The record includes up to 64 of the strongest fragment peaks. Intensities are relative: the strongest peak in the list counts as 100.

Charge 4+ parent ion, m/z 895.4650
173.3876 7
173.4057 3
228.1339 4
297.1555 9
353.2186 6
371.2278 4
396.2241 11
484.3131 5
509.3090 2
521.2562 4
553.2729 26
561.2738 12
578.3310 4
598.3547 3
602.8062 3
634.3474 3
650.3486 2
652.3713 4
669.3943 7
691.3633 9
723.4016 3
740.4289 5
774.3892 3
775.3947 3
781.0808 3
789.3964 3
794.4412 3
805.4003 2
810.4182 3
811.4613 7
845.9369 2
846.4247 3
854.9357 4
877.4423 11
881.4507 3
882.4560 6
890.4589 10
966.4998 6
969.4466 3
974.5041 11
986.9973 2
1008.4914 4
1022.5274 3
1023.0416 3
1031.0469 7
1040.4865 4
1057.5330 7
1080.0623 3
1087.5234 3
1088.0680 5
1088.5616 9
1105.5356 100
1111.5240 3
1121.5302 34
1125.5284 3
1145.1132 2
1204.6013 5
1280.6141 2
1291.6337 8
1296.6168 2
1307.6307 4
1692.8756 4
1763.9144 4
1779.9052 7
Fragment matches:
228.1339 int(LN)
353.2186 b4-H2O
371.2278 b4
396.2241 int(PALN)
484.3131 b5
509.3090 int(PALNL)
521.2562 y5
553.2729 y10++
598.3547 b6
602.8062 y11++
634.3474 y6
652.3713 b7-NH3
669.3943 b7
691.3633 y7
723.4016 b8-NH3
740.4289 b8
794.4412 b9-NH3
805.4003 b17++
811.4613 b9
845.9369 b18-H2O++
846.4247 b18-NH3++
854.9357 b18++
877.4423 y8
881.4507 b19-H2O++
890.4589 b19++
966.4998 b11-NH3
974.5041 b21++
1008.4914 y9
1022.5274 b12-H2O
1031.0469 b22++
1087.5234 y10-H2O
1088.0680 b23++
1088.5616 b23++ M+1
1105.5356 y10
1204.6013 y11
1291.6337 y12
1779.9052 b19
Match: AVSLLNAAAGN[Deamidated]GIAHTM[Oxidation]VAPALNLSVPMWGLSGTEK
Match confidence: 80%

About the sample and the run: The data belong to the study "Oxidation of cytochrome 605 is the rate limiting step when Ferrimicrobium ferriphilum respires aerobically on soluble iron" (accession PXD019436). Taxon: Ferrimicrobium acidiphilum DSM 19497. Recorded for this sample: run type: fraction series; strain: DSM 19497; material: cells; fraction: basic reverse phase fraction 07. Digestion enzyme: trypsin. Acquired on Orbitrap Fusion with HCD.